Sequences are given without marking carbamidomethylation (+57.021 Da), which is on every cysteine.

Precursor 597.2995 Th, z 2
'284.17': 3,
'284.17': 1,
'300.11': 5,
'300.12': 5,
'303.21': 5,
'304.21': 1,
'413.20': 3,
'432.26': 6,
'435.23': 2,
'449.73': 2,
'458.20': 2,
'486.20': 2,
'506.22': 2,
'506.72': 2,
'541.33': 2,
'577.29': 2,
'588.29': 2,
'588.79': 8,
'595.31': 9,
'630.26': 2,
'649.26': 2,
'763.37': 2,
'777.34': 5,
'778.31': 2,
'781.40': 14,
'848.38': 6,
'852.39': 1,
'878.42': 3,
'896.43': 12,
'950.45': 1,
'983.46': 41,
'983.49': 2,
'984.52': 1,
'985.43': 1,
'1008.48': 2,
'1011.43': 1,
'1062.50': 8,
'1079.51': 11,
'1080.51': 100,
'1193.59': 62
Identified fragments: y2 +KR 303.21 | y3 +E 432.26 | y4 +Y 595.31 | y5 +W 781.40 | y6 +D 896.43 | y7 +S 983.46 | y8 +P 1080.51 | b4 413.20 | y6-H2O 878.42 | y8-H2O 1062.50 | precursor-H2O^2 588.29 | precursor-NH3^2 588.79 | precursor 1193.59 | int(PSD) 300.12 | int(PSDW) 486.20 | int(PSDWY) 649.26
Candidates, best first:
#1 LPSDWYEKR, 99%
Modifications: none
Calculated monoisotopic mass: 1192.5877 Da
Precursor error: -2.7 ppm
Explained intensity: 82%
Backbone bonds with an ion: 7 of 8
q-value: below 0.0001
Protein match: Type I secretion protein CdzA, transmembrane ATPase/peptidase (cdzA, A0A0H3C646)
Organism: Caulobacter vibrioides
Order not fixed by the main ion series: K8-R9
Likely interfering peptide: ALYAFCDAHK [z=2] - y5 630.26 | y6 777.34 | y7 848.38 | y8 1011.43

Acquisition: Species of origin: Caulobacter vibrioides NA1000. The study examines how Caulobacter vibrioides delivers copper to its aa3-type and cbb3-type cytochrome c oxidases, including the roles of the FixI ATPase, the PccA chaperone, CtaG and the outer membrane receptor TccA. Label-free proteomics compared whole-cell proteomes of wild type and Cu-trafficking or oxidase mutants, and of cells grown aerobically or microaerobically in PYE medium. Sample conditions: strain: NA1000; material: whole cells. Protease used: trypsin. The instrument in this experiment was timsTOF Pro.